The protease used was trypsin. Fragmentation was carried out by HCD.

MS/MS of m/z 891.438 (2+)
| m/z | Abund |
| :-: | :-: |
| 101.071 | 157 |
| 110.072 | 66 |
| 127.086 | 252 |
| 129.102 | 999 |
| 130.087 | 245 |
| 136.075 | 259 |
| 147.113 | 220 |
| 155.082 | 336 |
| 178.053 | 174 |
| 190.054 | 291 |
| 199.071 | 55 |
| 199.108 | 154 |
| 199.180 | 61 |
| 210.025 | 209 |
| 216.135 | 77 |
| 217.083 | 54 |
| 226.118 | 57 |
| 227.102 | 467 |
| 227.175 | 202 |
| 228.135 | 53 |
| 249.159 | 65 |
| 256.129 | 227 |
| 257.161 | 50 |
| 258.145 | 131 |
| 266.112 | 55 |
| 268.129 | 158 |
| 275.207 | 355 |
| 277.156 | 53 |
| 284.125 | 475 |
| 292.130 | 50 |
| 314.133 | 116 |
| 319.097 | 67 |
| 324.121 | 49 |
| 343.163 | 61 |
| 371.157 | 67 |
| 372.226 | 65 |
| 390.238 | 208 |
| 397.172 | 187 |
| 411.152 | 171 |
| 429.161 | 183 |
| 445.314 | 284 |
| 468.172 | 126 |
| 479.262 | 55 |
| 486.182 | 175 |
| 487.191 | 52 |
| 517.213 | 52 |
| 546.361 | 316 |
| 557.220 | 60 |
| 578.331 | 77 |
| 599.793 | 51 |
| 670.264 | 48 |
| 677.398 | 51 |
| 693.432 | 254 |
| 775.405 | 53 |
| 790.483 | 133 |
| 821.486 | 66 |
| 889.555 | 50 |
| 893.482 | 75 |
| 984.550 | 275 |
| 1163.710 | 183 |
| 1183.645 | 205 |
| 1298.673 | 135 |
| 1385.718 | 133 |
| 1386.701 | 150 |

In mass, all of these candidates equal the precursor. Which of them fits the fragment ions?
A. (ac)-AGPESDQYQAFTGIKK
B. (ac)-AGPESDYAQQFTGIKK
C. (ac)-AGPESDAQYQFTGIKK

The answer is C.

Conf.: 99%
Ions assigned:
147.113,y1 +K
275.207,y2 +K
445.314,y4 +GI
546.361,y5 +T
693.432,y6 +F
821.486,y7 +Q
984.550,y8 +Y
1183.645,y10 +AQ
1298.673,y11 +D
1385.718,y12 +S
268.129,b3 +(ac)-AGP
397.172,b4 +E
670.264,b7 +SDA
129.102,y1-18
130.087,y1-17
266.112,internal GPE-18
284.125,internal GPE
314.133,internal PES
371.157,internal GPES
429.161,internal PESD
101.071,Imm-Q
136.075,Imm-Y